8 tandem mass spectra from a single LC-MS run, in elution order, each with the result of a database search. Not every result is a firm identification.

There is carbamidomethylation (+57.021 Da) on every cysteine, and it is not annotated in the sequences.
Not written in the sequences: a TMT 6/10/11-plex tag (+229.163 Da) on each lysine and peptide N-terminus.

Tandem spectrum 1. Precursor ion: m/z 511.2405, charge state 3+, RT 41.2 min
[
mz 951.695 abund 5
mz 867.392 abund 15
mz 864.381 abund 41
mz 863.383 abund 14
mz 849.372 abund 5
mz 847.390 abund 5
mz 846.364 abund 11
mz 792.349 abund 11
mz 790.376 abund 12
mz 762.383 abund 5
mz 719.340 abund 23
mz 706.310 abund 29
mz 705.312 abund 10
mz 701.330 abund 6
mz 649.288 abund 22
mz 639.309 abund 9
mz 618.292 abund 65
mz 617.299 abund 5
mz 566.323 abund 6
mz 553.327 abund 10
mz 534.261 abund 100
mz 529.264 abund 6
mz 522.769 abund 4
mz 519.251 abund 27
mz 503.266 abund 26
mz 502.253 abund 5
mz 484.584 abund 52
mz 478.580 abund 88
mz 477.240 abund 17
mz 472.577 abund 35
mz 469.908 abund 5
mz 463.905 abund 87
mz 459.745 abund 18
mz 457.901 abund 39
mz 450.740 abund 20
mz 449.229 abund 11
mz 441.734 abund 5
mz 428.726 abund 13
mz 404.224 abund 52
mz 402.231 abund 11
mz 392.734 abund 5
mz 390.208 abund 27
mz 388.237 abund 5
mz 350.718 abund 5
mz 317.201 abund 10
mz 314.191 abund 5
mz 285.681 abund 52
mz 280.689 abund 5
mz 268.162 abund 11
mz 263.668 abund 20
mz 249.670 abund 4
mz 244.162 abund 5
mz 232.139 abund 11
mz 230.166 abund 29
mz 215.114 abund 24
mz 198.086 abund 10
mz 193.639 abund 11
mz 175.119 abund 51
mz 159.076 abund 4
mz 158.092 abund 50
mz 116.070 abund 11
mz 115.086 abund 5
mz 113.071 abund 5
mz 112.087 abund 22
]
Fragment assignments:
534.26,y6
478.58,precursor-H3PO4^3
285.68,b3-H3PO4^2
175.12,y1
158.09,y1-NH3
864.38,y10
706.31,y8
390.21,y4
215.11,y2-NH3
112.09,imm. R-NH3
649.29,y7
450.74,b7-H3PO4^2
477.24,y5
846.36,y10-H2O
193.64,b1^2
232.14,y2
244.16,b2^2
314.19,b4-H3PO4^2
522.77,b9-H3PO4^2
159.08,int(GT)
Peptide call: RTT[Phospho]GTGDGSGTGR (0.85); or RT[Phospho]TGTGDGSGTGR (0.15)
Positional isomers that this scan does not fully resolve.
Share of listed intensity explained: 45%
Organism: Chlamydomonas reinhardtii
Another precursor seems to contribute: SADDTAGR (2+, m/z 511.26): b2 388.24, y4 404.22, b3 503.27, y5 519.25, b4 618.29, y7 705.31, b5 719.34, b6 790.38

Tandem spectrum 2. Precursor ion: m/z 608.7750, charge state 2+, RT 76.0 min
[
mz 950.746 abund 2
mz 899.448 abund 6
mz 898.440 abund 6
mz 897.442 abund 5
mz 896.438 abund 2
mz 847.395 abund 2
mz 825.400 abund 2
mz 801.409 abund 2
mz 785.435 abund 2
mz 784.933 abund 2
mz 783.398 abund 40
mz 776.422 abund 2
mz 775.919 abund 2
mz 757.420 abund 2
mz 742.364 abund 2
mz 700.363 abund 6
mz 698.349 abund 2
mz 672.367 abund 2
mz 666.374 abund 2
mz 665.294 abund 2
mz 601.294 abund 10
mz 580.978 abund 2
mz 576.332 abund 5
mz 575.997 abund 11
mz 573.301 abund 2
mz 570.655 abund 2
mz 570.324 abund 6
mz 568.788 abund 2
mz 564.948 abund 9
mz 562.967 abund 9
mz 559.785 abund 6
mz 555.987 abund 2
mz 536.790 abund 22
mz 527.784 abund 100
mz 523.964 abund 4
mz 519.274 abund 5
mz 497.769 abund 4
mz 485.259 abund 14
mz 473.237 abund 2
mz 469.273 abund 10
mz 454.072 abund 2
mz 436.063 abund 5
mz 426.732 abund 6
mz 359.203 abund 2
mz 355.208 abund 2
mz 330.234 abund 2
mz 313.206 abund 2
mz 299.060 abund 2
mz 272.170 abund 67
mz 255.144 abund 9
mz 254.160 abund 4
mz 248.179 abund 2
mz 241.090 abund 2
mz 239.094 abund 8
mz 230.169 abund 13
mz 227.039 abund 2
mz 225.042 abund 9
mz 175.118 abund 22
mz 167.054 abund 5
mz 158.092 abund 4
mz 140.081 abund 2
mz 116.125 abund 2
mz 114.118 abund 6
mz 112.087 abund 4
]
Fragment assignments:
272.17,y2
175.12,y1
230.17,intact tag
601.29,b3-CH4SO
255.14,y2-NH3
700.36,b4-CH4SO
559.79,precursor-H3PO4^2
254.16,y2-H2O
112.09,imm. R-NH3
158.09,y1-NH3
847.40,b5-H3PO4
473.24,b2-CH4SO
665.29,b3
742.36,y6-H3PO4
355.21,y3-H3PO4
Peptide call: M[Oxidation]CQVT[Phospho]PR (0.99)
Share of listed intensity explained: 31%
Organism: Chlamydomonas reinhardtii

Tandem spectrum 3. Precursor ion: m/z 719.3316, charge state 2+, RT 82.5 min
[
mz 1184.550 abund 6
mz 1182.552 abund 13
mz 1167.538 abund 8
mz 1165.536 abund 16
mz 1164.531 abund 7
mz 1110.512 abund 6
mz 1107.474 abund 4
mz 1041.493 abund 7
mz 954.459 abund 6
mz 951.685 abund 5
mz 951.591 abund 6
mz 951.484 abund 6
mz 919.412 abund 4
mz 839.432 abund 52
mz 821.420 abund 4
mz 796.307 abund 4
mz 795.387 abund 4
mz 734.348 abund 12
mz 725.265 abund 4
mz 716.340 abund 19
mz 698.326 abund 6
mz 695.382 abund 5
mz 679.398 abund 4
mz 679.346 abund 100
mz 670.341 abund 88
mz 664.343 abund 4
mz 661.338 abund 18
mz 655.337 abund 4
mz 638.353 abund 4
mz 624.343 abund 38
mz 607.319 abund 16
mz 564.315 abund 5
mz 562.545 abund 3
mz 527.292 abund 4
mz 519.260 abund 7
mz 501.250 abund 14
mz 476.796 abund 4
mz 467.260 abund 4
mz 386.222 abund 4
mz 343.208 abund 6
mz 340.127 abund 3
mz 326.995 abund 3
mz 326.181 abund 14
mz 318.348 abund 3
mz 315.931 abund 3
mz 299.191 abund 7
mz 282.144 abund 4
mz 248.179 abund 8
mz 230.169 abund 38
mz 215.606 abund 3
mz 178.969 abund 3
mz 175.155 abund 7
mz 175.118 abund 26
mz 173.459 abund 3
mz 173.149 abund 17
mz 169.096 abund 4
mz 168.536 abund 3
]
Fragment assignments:
670.34,precursor-H3PO4^2
839.43,y9
230.17,intact tag
624.34,y6
175.12,y1
716.34,b6-H3PO4
607.32,y6-NH3
326.18,y3-NH3
501.25,b3-H3PO4
1041.49,y11
954.46,y10
343.21,y3
695.38,y7
386.22,b2-H3PO4
282.14,int(PPS)
796.31,b6-H2O
725.27,b5-H2O
527.29,y5
821.42,y9-H2O
169.10,int(AP)
Peptide call: S[Phospho]SDGSAPPSPAR (0.98)
Share of listed intensity explained: 53%
Organism: Chlamydomonas reinhardtii

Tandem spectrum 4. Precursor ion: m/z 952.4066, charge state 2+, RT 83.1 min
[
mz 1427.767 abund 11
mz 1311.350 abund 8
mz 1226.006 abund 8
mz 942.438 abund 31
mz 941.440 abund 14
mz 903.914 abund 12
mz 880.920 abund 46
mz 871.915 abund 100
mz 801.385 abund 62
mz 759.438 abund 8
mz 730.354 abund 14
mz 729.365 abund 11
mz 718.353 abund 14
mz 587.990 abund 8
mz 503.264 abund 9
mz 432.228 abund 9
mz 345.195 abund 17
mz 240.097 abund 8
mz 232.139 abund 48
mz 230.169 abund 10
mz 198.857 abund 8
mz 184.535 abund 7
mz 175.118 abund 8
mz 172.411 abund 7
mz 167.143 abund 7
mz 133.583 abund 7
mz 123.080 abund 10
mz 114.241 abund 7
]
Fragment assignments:
801.39,b6-H3PO4
232.14,y2
345.20,b1
941.44,y9-CH4SO
718.35,b5
729.37,y7-CH4SO
230.17,intact tag
432.23,b2
503.26,b3
175.12,y1
Peptide call: DSATNT[Phospho]PDNSVM[Oxidation]NGR (0.75); or DSATNTPDNS[Phospho]VM[Oxidation]NGR (0.25)
Positional isomers that this scan does not fully resolve.
Organism: Chlamydomonas reinhardtii

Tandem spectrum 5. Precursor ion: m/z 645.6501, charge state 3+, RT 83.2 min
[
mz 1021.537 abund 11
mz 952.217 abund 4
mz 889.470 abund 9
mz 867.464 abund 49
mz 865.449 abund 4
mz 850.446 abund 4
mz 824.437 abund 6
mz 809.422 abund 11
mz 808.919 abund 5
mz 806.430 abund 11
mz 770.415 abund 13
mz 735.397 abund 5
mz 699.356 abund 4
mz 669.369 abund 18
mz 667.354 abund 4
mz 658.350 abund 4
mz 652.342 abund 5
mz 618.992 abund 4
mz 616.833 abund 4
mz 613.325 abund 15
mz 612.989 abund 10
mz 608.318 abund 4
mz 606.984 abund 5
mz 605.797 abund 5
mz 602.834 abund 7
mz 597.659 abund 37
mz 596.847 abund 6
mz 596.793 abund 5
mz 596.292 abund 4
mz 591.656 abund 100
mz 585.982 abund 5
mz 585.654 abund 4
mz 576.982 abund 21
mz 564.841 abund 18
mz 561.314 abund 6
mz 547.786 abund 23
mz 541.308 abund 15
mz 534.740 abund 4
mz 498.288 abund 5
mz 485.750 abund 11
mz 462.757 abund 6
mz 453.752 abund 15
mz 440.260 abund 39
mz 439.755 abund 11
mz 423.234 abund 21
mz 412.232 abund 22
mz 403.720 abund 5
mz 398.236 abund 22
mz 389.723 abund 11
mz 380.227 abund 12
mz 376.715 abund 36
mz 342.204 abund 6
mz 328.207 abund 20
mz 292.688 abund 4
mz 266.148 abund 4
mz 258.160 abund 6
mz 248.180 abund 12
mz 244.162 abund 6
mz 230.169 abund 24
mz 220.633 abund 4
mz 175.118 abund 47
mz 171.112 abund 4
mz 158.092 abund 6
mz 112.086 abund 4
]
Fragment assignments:
867.46,y8
175.12,y1
440.26,y4
376.72,b5-H3PO4^2
230.17,intact tag
412.23,b6-H3PO4^2
423.23,y4-NH3
669.37,y6
541.31,y5
613.33,precursor-H3PO4^3 isotope
770.42,y7
1021.54,y10-CH4SO
485.75,b7-H3PO4^2
612.99,precursor-H3PO4^3
158.09,y1-NH3
342.20,b4^2
258.16,b2^2
652.34,y6-NH3
498.29,b2-NH3
534.74,b7^2
112.09,imm. R-NH3
699.36,b11-H3PO4^2
266.15,int(PPA)
850.45,y8-NH3
220.63,y4^2
Peptide call: ERPAS[Phospho]AM[Oxidation]PTQTPPAR (0.99)
Share of listed intensity explained: 46%
Organism: Chlamydomonas reinhardtii

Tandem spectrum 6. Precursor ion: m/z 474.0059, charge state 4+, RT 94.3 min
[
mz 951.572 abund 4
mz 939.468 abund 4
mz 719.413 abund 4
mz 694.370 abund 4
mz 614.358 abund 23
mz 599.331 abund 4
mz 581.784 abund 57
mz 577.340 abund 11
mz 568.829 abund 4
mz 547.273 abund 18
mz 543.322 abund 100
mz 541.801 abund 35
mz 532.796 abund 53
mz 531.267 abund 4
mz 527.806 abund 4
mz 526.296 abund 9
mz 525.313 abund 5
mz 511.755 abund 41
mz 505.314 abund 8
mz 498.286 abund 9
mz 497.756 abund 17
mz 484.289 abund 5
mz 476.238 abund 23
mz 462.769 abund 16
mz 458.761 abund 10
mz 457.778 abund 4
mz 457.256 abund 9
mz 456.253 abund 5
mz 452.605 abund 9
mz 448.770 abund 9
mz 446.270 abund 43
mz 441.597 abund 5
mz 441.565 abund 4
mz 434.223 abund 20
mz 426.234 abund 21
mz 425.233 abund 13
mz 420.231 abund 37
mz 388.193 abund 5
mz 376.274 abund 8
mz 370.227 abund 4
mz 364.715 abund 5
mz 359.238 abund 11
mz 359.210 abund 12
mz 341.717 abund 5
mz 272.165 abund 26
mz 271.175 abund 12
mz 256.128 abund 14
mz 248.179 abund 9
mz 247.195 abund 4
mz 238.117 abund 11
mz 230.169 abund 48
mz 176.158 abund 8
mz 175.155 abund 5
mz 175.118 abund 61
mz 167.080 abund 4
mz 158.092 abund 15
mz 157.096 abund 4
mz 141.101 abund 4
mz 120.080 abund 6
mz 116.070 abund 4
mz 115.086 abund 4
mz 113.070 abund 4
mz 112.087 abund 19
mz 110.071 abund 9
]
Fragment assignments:
543.32,y5
175.12,y1
581.78,b10-H2O^2
230.17,intact tag
446.27,y4
511.76,b8^2
541.80,b10-H3PO4^2
272.17,y5^2
614.36,y6
476.24,b7^2
112.09,imm. R-NH3
547.27,b9^2
462.77,b8-H3PO4^2
158.09,y1-NH3
256.13,int(APS)
271.18,y2-NH3
238.12,int(APS-H2O)
359.24,y3
498.29,b9-H3PO4^2
526.30,y5-NH3
341.72,b4-H3PO4^2
525.31,y5-H2O
370.23,b5-H3PO4^2
Peptide call: RRAS[Phospho]GGGAASVAPSALR (0.99)
Share of listed intensity explained: 62%
Organism: Chlamydomonas reinhardtii

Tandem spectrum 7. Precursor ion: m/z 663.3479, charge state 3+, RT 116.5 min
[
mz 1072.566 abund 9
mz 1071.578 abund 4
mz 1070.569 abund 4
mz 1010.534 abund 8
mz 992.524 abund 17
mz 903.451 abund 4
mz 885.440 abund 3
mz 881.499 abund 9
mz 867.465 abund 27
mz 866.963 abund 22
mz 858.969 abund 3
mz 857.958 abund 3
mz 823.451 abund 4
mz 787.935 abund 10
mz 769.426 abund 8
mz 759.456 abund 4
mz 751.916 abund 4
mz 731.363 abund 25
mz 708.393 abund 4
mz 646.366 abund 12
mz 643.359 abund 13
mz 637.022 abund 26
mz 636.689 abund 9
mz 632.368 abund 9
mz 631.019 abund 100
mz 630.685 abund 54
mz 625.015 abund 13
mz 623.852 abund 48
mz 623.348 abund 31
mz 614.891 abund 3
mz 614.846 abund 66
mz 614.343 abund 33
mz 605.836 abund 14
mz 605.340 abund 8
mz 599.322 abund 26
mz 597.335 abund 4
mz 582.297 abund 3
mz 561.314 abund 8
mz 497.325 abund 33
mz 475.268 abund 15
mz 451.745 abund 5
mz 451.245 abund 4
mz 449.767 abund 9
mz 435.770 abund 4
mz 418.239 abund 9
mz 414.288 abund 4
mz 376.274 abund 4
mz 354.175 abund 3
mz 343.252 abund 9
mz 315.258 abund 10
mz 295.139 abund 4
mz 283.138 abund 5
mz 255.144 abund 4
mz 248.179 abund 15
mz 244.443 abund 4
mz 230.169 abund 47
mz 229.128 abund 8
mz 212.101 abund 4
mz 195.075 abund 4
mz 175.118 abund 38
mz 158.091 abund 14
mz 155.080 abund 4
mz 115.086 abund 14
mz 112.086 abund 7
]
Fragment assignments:
631.02,precursor-H3PO4^3 isotope
630.69,precursor-H3PO4^3
230.17,intact tag
175.12,y1
599.32,y7
992.52,y12-H3PO4
475.27,b3
158.09,y1-NH3
643.36,b5
646.37,b12-H3PO4^2
449.77,b7^2
881.50,b7-NH3
769.43,y9
561.31,b10-H3PO4^2
229.13,y2-NH3
112.09,imm. R-NH3
283.14,int(PGGA)
708.39,y16-H3PO4^2
751.92,b15-H3PO4^2
212.10,int(PGG)
582.30,y7-NH3
354.18,int(PGGAA)
Peptide call: SGTPAVRPGS[Phospho]AVPGGAAAR (0.90)
Share of listed intensity explained: 44%
Organism: Chlamydomonas reinhardtii

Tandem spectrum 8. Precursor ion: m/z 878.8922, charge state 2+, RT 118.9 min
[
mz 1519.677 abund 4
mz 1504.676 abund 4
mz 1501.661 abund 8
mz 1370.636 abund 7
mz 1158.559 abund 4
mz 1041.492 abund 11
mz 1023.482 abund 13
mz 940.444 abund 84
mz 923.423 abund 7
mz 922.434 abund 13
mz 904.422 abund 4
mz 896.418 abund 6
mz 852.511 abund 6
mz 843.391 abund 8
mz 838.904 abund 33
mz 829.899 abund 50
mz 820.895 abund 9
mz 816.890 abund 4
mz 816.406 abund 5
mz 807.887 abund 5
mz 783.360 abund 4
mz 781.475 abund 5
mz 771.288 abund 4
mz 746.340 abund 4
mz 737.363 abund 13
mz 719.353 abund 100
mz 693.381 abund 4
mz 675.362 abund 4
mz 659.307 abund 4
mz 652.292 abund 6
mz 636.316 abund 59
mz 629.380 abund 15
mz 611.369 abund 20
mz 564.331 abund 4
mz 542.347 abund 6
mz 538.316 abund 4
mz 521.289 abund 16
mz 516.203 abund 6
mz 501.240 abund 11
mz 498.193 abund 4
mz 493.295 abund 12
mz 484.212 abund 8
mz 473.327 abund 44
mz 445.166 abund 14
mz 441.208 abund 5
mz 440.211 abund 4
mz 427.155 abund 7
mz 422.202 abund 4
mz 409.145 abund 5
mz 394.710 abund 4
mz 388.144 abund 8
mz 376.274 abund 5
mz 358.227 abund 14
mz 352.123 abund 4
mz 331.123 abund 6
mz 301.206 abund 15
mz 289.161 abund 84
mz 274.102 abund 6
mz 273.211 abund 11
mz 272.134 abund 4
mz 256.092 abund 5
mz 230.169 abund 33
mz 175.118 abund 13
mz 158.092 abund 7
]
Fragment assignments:
719.35,b5-H3PO4
940.44,y10
289.16,y3
636.32,b4
829.90,precursor-H3PO4^2
230.17,intact tag
521.29,b3
301.21,b1
358.23,b2
1023.48,y11-H3PO4
922.43,y10-H2O
175.12,y1
493.30,a3
501.24,y5
273.21,a1
484.21,y5-NH3
843.39,y9
158.09,y1-NH3
1370.64,b12-H3PO4
923.42,y10-NH3
816.41,b6-H3PO4
659.31,y7
746.34,y8
272.13,y3-NH3
440.21,int(PPSGT)
422.20,y9^2
1158.56,b10-H3PO4
Peptide call: AGYDT[Phospho]PPSGTPDGGR (0.99)
Share of listed intensity explained: 66%
Organism: Chlamydomonas reinhardtii

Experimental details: Material from Chlamydomonas reinhardtii was analysed. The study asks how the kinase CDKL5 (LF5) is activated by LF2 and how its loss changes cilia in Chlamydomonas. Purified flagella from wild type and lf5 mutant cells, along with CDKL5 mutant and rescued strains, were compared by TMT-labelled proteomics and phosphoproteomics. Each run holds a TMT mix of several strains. Sample details: method: TMT 6-plex, Q Exactive Plus. enzyme=trypsin. Method used for fragmentation: HCD.